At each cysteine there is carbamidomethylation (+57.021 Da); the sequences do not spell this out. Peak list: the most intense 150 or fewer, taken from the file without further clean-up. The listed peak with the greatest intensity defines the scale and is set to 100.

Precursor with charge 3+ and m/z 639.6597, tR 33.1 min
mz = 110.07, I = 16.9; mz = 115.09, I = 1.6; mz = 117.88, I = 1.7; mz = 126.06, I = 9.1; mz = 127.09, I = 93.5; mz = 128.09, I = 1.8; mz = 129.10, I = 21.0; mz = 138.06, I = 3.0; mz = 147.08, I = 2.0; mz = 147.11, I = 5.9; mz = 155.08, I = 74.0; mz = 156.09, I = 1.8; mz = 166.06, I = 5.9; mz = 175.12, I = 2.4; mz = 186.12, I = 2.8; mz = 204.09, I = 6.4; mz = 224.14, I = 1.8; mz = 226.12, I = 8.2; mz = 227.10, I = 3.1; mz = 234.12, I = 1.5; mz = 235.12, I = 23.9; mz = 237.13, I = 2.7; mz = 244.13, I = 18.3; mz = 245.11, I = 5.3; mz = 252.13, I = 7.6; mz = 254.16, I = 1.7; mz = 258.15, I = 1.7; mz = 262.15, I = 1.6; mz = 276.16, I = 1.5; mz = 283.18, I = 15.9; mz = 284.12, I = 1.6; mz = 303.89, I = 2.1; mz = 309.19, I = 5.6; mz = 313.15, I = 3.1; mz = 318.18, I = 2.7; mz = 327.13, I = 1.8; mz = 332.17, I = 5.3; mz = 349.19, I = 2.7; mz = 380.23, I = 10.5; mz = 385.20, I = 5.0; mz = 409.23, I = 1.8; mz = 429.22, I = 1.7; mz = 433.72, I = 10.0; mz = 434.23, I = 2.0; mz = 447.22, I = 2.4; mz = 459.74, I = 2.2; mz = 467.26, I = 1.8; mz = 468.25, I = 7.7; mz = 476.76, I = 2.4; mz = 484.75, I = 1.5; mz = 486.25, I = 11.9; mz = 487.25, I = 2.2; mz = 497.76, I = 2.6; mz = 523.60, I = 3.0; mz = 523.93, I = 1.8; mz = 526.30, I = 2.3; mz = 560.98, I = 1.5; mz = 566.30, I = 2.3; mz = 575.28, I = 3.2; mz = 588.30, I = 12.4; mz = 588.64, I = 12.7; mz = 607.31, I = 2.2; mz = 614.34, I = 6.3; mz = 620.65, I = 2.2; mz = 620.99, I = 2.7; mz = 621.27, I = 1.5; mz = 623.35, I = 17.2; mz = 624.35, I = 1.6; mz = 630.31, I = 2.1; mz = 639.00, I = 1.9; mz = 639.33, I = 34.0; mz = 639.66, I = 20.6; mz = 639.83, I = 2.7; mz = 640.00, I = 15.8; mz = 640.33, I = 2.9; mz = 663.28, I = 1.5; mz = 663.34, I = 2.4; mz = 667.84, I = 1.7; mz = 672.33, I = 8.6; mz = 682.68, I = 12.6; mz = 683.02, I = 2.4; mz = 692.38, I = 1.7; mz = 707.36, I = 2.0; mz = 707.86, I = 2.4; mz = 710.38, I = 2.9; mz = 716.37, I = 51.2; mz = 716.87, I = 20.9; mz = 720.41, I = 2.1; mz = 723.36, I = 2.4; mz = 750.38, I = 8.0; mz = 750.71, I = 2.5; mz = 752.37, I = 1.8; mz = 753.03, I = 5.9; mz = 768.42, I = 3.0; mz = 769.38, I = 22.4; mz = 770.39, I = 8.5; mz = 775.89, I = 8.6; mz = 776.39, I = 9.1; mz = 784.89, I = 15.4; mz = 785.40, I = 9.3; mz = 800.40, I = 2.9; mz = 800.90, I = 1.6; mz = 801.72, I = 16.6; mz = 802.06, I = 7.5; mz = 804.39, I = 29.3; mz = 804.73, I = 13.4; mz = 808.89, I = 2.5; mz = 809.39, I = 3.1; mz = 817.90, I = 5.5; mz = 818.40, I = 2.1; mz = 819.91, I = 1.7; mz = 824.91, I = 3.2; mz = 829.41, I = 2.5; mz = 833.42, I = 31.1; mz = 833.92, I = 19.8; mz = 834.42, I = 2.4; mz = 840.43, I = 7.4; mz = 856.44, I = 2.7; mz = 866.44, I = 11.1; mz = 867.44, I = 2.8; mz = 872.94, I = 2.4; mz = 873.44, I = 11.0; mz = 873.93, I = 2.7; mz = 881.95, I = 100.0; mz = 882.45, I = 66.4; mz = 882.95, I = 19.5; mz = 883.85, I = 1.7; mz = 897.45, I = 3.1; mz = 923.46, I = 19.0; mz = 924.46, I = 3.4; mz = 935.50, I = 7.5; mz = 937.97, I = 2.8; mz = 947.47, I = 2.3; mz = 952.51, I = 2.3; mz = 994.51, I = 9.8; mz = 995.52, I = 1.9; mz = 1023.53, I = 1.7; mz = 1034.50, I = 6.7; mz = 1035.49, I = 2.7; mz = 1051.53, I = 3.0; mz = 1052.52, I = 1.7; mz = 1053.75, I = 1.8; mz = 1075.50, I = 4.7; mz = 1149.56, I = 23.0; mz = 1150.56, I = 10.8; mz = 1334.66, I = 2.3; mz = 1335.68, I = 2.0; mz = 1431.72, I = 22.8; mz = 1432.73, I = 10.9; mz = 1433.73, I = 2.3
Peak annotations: 147.11 is y_1 | 318.18 is y_3 | 447.22 is y_4 | 575.28 is y_5 | 672.33 is y_6 | 769.38 is y_7 | 385.20 is y_7++ | 866.44 is y_8 | 433.72 is y_8++ | 923.46 is y_9 | 1149.56 is y_11 | 1334.66 is y_13 | 667.84 is y_13++ | 1431.72 is y_14 | 716.37 is y_14++ | 784.89 is y_15++ | 833.42 is y_16++ | 881.95 is y_17++ | 588.30 is y_17+++ | 620.65 is y_18+++ | 155.08 is b_2 | 252.13 is b_3 | 349.19 is b_4 | 486.25 is b_5 | 768.42 is b_8 | 994.51 is b_10 | 497.76 is b_10++ | 1051.53 is b_11 | 800.40 is b_16++ | 129.10 is y_1-H2O | 244.13 is y_2-NH3 | 707.36 is y_14-H2O++ | 775.89 is y_15-H2O++ | 824.91 is y_16-NH3++ | 872.94 is y_17-H2O++ | 873.44 is y_17-NH3++ | 234.12 is b_3-H2O | 1034.50 is b_11-NH3 | 819.91 is b_17-H2O++ | 127.09 is a_2 | 224.14 is a_3 | 639.66 is prec+++ | 186.12 is internal GK | 226.12 is internal PQ | 227.10 is internal PQ(+0.98) | 235.12 is internal PH | 283.18 is internal PGK | 284.12 is internal PQ(+0.98)G | 332.17 is internal PPH | 380.23 is internal PGKP | 566.30 is internal PGKPQ(+0.98)G | 614.34 is internal PPHPGK | 110.07 is imm. H | 128.09 is a_2 13C | 156.09 is b_2 13C | 434.23 is y_8++ 13C | 487.25 is b_5 13C | 588.64 is y_17+++ 13C | 620.99 is y_18+++ 13C | 640.00 is prec+++ 13C | 640.33 is prec+++ 13C2 | 707.86 is y_14-H2O++ 13C | 716.87 is y_14++ 13C | 770.39 is y_7 13C | 776.39 is y_15-H2O++ 13C | 785.40 is y_15++ 13C | 800.90 is b_16++ 13C | 833.92 is y_16++ 13C | 834.42 is y_16++ 13C2 | 867.44 is y_8 13C | 873.93 is y_17-NH3++ 13C | 882.45 is y_17++ 13C | 882.95 is y_17++ 13C2 | 924.46 is y_9 13C | 995.52 is b_10 13C | 1150.56 is y_11 13C | 1335.68 is y_13 13C | 1432.73 is y_14 13C | 1433.73 is y_14 13C2
Matches:
#1 GPPPHPGKPQ(+0.98)GPPPQEGNK	high, 99%
Modifications: deamidation on Q10; Molecular formula: C85H129N25O26; Intensity explained: 76%; Species: Homo sapiens; Measured neutral mass: 1915.957 Da; Residues whose order the peaks leave open: G7-K8, P9-Q10, G17-N18

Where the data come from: The sample analysed here came from Homo sapiens. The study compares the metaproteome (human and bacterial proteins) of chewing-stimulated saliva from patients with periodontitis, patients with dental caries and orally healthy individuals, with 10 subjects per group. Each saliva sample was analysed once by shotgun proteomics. Recorded for this sample: material: stimulated saliva; extract: LysC and trypsin digest; method: nano-LC C18 reversed phase, Q Exactive HF, top12 DDA HCD. Ion dissociation was performed by HCD.